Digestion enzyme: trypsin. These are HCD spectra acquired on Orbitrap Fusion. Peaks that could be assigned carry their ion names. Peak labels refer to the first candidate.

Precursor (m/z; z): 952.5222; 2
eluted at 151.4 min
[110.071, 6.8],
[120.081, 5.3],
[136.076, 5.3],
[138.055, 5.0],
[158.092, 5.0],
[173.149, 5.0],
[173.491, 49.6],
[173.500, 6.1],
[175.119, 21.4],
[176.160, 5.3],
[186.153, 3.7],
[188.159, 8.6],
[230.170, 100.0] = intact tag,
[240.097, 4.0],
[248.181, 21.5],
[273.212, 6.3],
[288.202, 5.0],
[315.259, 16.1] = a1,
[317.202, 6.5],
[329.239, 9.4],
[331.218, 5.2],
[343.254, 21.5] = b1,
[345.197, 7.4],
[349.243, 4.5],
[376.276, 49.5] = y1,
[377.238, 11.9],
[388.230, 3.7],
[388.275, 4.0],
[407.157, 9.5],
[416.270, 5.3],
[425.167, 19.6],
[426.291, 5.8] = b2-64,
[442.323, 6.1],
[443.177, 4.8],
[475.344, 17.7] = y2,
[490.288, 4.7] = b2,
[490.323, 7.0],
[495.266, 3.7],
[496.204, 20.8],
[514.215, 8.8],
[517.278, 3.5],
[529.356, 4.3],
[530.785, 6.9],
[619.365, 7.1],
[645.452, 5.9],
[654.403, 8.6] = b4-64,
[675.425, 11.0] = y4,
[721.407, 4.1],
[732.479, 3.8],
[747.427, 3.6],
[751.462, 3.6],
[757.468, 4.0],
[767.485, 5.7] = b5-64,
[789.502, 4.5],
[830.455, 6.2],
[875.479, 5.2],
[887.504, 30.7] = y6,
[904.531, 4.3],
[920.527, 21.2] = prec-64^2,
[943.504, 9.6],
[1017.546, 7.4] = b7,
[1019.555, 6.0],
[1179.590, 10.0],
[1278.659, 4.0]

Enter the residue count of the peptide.
13 residues in total.

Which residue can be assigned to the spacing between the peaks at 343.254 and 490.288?
The difference is 147.034, which corresponds to methionine (M) with oxidation, residue mass 147.035.

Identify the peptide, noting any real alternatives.
* [TMT6plex]-LM[Oxidation]VELADPDAEVK[TMT6plex] (confidence 99%)

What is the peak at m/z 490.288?
The peak at m/z 490.288 belongs to b2, i.e. the first 2 residues (LM), charge 1+.

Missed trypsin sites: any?
None were missed.

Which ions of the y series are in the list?
y1, y2, y4 and y6.